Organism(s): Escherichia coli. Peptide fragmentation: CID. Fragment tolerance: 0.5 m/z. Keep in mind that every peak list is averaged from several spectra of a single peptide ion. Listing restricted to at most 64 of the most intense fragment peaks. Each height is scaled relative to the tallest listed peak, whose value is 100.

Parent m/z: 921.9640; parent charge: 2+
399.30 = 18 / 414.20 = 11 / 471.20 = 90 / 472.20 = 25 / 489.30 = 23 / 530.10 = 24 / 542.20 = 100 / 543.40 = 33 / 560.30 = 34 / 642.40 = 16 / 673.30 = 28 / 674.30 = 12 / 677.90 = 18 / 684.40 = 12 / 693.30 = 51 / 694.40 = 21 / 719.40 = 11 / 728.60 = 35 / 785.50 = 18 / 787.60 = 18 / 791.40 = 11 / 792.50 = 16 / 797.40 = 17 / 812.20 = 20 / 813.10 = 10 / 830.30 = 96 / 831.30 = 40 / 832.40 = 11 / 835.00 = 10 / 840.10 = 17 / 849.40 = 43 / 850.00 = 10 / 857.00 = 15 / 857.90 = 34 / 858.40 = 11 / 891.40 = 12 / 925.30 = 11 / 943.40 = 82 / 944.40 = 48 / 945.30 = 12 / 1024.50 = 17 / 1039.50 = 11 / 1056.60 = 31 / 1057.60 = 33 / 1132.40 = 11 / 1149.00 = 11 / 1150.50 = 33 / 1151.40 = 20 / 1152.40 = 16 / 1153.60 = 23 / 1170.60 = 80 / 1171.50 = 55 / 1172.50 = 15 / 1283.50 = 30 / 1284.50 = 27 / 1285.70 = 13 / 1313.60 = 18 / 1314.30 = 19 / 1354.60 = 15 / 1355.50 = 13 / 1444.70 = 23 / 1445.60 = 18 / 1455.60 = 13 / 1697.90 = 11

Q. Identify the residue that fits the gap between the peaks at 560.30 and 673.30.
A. The match is leucine or isoleucine (L/I): gap 113.00, residue mass 113.08.

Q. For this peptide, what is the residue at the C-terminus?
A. Lysine, symbol K.

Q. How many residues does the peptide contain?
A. Number of residues: 15.

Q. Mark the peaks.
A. 399.30 = y3+, 530.10 = y4+, 693.30 = y5+, 830.30 = y6+, 943.40 = y7+, 1056.60 = y8+, 1170.60 = y9+, 1283.50 = y10+, 642.40 = y10++, 1354.60 = y11+, 677.90 = y11++, 1455.60 = y12+, 728.60 = y12++, 489.30 = b4+, 560.30 = b5+, 673.30 = b6+, 787.60 = b7+, 1150.50 = b10+, 1313.60 = b11+, 1444.70 = b12+, 791.40 = b13++, 1039.50 = y8-NH3+, 1153.60 = y9-NH3+, 471.20 = b4-H2O+, 542.20 = b5-H2O+, 674.30 = b6+ isotope, 694.40 = y5+ isotope, 831.30 = y6+ isotope, 944.40 = y7+ isotope, 1151.40 = b10+ isotope, 1171.50 = y9+ isotope, 1284.50 = y10+ isotope, 1355.50 = y11+ isotope, 1445.60 = b12+ isotope

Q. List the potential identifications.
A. Q[Gln->pyro-Glu]YITALNIIHYMHDK (99%)

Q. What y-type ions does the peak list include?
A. y3, y4, y5, y6, y7, y8, y9, y10, y11 and y12.